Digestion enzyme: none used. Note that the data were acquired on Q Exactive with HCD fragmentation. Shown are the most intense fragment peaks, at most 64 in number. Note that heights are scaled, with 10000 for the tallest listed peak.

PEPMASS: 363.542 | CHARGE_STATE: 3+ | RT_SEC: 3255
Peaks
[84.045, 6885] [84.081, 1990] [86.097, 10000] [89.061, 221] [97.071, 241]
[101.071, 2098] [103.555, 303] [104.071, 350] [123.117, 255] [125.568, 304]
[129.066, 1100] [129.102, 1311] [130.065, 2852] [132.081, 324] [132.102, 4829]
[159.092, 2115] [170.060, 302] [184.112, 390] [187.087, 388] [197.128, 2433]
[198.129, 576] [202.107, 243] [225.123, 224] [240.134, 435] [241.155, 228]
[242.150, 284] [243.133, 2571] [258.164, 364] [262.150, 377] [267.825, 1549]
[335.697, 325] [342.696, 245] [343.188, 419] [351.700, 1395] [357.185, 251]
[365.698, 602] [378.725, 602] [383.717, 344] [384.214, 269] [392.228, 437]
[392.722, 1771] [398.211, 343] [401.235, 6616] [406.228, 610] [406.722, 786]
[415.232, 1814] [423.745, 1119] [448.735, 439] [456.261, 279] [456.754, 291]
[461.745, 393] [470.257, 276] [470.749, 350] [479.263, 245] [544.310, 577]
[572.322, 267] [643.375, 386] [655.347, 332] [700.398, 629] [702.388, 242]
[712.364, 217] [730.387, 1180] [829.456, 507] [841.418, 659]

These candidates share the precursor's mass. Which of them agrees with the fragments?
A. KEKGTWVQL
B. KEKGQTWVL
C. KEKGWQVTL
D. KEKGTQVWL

A = KEKGTWVQL. Totals of matched b and y ions: 7 for A, 2 for B, 2 for C and 3 for D.

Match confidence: confident
Assignments: 132.10 y1; 544.31 b5; 730.39 b6; 365.70 b6²⁺; 829.46 b7; 415.23 b7²⁺; 479.26 b8²⁺; 242.15 y2-H2O; 243.13 y2-NH3; 240.13 b2-H2O; 357.19 b6-NH3²⁺; 406.23 b7-H2O²⁺; 406.72 b7-NH3²⁺; 470.26 b8-H2O²⁺; 470.75 b8-NH3²⁺; 84.05 E-H2O immonium; 84.08 K-NH3 immonium; 86.10 L/I immonium; 101.07 Q immonium; 159.09 W immonium